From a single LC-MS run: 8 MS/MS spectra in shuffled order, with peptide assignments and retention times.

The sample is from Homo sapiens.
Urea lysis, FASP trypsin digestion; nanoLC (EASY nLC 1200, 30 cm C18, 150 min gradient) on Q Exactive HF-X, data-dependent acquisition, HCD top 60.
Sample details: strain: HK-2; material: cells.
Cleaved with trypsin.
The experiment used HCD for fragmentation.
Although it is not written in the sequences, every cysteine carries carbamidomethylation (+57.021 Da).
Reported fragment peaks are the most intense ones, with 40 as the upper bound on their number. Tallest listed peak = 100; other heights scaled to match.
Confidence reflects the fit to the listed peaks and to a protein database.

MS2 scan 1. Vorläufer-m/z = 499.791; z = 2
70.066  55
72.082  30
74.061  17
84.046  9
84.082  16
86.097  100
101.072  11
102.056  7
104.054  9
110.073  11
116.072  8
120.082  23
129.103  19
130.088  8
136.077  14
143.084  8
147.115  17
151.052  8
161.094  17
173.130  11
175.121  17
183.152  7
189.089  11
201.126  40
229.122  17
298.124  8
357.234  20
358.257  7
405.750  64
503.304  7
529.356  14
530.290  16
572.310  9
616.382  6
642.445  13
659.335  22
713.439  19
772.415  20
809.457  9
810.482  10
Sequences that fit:
  STPPLSALGR - 99%
Interpreted peaks:
70.066: imm(P)
74.061: imm(T)
86.097: imm(L/I)
161.094: a2
173.130: LS-CO internal
175.121: y1
189.089: b2
201.126: LS internal
405.750: y8^2+
503.304: y5
616.382: y6
713.439: y7
Recorded at 29.5 min

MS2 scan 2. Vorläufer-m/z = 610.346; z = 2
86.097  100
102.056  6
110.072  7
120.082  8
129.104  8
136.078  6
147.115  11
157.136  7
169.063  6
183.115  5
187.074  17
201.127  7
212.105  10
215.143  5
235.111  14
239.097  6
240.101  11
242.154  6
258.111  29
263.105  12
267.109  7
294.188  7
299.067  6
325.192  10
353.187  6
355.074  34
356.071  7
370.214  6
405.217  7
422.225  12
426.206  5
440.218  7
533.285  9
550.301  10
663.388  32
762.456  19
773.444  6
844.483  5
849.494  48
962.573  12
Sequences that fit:
  EGALSVLQQFK - 99%
Interpreted peaks:
86.097: imm(L/I)
102.056: a1
120.082: imm(F)
129.104: y1-H2O
147.115: y1
169.063: b2-H2O
183.115: LS-H2O internal
187.074: b2
201.127: LS internal
240.101: b3-H2O
242.154: LQ internal
258.111: b3
294.188: y2
353.187: b4-H2O
370.214: LQQ internal
405.217: y3-NH3
440.218: b5-H2O
533.285: y4-NH3
550.301: y4
663.388: y5
762.456: y6
849.494: y7
962.573: y8
Recorded at 76.1 min

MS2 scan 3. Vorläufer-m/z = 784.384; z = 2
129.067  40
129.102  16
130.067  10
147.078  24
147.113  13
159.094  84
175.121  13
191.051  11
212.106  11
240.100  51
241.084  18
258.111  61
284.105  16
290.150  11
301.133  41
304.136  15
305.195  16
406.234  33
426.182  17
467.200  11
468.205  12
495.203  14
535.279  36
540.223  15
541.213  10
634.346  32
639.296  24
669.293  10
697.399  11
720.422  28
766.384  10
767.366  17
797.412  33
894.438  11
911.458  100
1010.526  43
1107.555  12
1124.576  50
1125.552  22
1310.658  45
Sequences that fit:
  EQWNVNYVETSAK - 99%
Interpreted peaks:
129.102: y1-H2O
147.113: y1
159.094: imm(W)
240.100: b2-H2O
241.084: b2-NH3
258.111: b2
301.133: WN internal
406.234: y4
426.182: b3-H2O
535.279: y5
540.223: b4-H2O
541.213: b4-NH3
634.346: y6
639.296: b5-H2O
797.412: y7
894.438: y8-NH3
911.458: y8
1010.526: y9
1107.555: y10-NH3
1124.576: y10
1310.658: y11
Recorded at 32.4 min

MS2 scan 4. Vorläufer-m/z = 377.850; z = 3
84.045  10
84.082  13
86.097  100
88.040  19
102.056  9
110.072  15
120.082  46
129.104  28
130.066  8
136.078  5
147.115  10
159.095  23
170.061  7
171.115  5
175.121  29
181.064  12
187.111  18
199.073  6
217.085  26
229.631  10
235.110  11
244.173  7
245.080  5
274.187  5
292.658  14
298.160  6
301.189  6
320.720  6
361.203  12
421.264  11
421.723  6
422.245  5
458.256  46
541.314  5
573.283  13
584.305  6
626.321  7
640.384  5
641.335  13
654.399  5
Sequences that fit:
  DEWKDPWR - 99%
Interpreted peaks:
84.045: imm(E-H2O)
84.082: imm(K-NH3)
88.040: a1
102.056: imm(E)
159.095: imm(W)
175.121: y1
217.085: a2
229.631: y3^2+
245.080: b2
361.203: y2
458.256: y3
573.283: y4
Recorded at 26.9 min

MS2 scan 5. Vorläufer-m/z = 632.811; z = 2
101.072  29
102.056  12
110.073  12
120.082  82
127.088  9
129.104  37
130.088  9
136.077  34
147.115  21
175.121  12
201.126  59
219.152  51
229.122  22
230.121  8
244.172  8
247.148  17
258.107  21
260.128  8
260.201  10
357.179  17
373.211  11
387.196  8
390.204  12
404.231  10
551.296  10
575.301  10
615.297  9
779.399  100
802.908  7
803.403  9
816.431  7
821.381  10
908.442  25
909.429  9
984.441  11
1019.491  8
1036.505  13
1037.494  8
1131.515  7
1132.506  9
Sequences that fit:
  DIQEPMFSAAR - 99%
Interpreted peaks:
101.072: imm(Q)
102.056: imm(E)
120.082: imm(F)
175.121: y1
201.126: a2
229.122: b2
357.179: b3
390.204: y7^2+
404.231: y4
551.296: y5
575.301: y10^2+
779.399: y7
908.442: y8
1036.505: y9
Recorded at 39.2 min

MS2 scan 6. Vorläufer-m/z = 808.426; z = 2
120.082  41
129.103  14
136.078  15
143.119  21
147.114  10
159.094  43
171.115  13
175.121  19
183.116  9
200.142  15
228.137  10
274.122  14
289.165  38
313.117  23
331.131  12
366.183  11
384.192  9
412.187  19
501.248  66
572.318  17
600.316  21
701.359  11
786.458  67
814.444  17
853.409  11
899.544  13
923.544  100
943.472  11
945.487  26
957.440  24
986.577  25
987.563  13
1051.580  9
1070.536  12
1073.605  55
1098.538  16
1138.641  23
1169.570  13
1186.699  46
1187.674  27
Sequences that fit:
  GSFWSQPLLVPDNR - 99%
Interpreted peaks:
120.082: imm(F)
159.094: imm(W)
175.121: y1
274.122: b3-H2O
289.165: y2
501.248: y4
600.316: y5
923.544: y8
1138.641: y10
Recorded at 92.0 min

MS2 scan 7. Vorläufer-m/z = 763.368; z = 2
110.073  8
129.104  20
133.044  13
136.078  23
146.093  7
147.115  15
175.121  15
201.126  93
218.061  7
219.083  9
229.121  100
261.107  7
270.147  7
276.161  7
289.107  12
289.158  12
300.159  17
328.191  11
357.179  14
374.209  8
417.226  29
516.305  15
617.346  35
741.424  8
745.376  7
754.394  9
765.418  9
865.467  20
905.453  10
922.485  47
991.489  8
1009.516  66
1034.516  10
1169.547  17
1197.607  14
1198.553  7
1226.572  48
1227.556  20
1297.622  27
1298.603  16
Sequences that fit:
  DIAGCSGTFTVQNR - 99%
Interpreted peaks:
133.044: imm(C(cam))
175.121: y1
201.126: a2
218.061: GC internal
229.121: b2
300.159: b3
357.179: b4
417.226: y3
617.346: y5
865.467: y7
905.453: y8-NH3
922.485: y8
1009.516: y9
1169.547: y10
1226.572: y11
1297.622: y12
Recorded at 25.7 min

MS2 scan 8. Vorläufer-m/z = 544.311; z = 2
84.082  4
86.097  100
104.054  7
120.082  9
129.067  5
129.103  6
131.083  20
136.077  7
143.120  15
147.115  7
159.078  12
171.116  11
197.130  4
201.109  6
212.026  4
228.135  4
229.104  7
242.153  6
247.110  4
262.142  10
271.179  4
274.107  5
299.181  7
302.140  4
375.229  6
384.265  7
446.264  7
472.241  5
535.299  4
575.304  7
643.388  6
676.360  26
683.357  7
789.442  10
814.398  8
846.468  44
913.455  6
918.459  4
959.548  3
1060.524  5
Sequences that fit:
  AGLGLTEAIDK - 99%
Interpreted peaks:
84.082: imm(K-NH3)
86.097: imm(L/I)
129.067: b2
129.103: y1-H2O
143.120: GL-CO internal
147.115: y1
171.116: GL internal
242.153: b3
262.142: y2
302.140: TEA internal
375.229: y3
446.264: y4
535.299: precursor-H2O^2+
575.304: y5
676.360: y6
789.442: y7
846.468: y8
959.548: y9
Recorded at 38.2 min